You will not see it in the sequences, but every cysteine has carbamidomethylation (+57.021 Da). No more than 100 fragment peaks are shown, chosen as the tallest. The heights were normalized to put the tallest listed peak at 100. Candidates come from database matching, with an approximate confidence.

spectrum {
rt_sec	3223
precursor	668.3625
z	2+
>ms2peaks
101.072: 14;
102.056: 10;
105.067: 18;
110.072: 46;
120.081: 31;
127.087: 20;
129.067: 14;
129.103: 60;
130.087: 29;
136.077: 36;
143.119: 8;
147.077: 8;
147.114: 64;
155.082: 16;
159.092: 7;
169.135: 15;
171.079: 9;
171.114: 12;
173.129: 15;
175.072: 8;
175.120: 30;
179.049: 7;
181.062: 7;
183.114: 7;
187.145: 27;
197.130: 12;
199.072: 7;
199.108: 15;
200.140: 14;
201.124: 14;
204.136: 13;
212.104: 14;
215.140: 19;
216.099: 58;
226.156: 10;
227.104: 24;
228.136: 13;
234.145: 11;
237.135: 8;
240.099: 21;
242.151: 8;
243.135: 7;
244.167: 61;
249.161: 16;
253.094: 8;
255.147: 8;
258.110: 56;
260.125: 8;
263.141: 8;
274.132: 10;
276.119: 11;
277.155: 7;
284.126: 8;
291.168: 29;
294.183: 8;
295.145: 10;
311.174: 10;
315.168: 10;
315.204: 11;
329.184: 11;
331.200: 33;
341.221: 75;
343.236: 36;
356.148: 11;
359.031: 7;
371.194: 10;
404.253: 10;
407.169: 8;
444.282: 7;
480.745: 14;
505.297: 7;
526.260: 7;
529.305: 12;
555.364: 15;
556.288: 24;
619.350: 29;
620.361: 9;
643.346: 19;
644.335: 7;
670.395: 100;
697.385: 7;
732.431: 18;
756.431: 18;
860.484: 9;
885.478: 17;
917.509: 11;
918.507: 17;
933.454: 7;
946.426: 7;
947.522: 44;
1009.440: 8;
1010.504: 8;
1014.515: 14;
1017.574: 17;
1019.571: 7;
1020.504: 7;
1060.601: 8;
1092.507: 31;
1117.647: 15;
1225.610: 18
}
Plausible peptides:
* SSTISQINTISGK (prob. 99%)
Modified residues: none; Elemental formula: C55H98N16O22; Calculated mass: 1334.7042 Da; Error: +4.7 ppm; Explained intensity: 24%; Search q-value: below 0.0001; Protein match: Ion-transporting P-type ATPase (SPF1, Q59Q34); Protein positions: 591-603; Species: Candida albicans; Observed mass: 1334.710 Da; Residues whose order the peaks leave open: none
Identified fragments:
101.072	imm. Q
129.103	y(1)-H2O
130.087	y(1)-NH3
147.077	a(2)
147.114	y(1)
175.072	b(2)
204.136	y(2)
258.110	b(3)-H2O
276.119	b(3)
291.168	y(3)
371.194	b(4)-H2O
404.253	y(4)
505.297	y(5)
619.350	y(6)
732.431	y(7)
860.484	y(8)
947.522	y(9)
1060.601	y(10)

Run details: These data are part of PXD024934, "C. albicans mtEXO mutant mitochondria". The sample material stems from Candida albicans. Sample details: material: isolated mitochondria; extract: FASP trypsin digest. Protease for the digest: trypsin. Acquisition: HCD on LTQ Orbitrap Elite.